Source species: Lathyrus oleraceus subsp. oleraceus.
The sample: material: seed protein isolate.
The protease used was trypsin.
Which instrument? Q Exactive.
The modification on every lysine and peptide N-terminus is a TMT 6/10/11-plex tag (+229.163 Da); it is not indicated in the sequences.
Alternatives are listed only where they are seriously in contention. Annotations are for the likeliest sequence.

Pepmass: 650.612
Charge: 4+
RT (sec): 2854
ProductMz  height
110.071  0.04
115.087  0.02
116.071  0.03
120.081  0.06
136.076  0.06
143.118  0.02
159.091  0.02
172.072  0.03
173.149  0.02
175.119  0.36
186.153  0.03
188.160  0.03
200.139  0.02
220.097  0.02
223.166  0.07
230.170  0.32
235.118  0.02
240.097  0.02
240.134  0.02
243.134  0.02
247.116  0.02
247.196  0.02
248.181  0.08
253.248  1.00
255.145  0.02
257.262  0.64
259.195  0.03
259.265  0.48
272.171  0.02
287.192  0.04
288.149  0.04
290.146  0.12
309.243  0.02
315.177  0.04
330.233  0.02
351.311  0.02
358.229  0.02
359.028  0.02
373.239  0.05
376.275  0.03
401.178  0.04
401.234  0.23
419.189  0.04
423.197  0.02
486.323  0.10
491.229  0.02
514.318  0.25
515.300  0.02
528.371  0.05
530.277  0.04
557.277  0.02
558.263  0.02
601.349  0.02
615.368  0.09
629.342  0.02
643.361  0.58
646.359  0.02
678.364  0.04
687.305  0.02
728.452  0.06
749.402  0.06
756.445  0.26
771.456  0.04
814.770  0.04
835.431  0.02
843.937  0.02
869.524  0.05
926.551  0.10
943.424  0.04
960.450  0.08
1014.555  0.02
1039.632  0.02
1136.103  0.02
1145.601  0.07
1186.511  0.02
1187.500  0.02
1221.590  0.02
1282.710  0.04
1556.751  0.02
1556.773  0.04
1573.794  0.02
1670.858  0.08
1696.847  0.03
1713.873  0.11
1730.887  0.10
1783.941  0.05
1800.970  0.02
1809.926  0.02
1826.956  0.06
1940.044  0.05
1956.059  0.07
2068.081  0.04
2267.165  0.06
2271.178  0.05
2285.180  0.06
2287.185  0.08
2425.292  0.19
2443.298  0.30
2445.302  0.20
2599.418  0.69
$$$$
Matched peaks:
* 175.119 = y1
* 230.170 = cleaved tag
* 259.195 = a1
* 287.192 = b1
* 288.149 = y4++
* 290.146 = y2
* 373.239 = a2
* 401.178 = y3-H2O
* 401.234 = b2
* 419.189 = y3
* 486.323 = a3
* 514.318 = b3
* 528.371 = internal-GLK
* 557.277 = y4-H2O
* 558.263 = y4-NH3
* 601.349 = internal-KNE
* 615.368 = a4
* 643.361 = b4
* 646.359 = precursor-NH3++++
* 687.305 = y5-NH3
* 728.452 = a5
* 756.445 = b5
* 869.524 = b6
* 926.551 = b7
* 943.424 = y7-NH3
* 960.450 = y7
* 1039.632 = b8
* 1186.511 = y9-NH3
* 1713.873 = y12-NH3
* 1730.887 = y12
* 1826.956 = y13-NH3
* 1940.044 = y14-NH3
* 2068.081 = y15-H2O
* 2425.292 = b17
* 2599.418 = precursor
Possible peptides:
1. GNLELLGLKNEQQEREDR, near certain, 99%
Elemental formula: C104[13C]8H189N31[15N]2O37; Theoretical neutral mass: 2598.4131 Da; Intensity explained: 48%; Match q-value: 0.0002; Precursor neutral mass: 2598.419 Da; Order not shown by the fragments: K9-E11, Q12-E14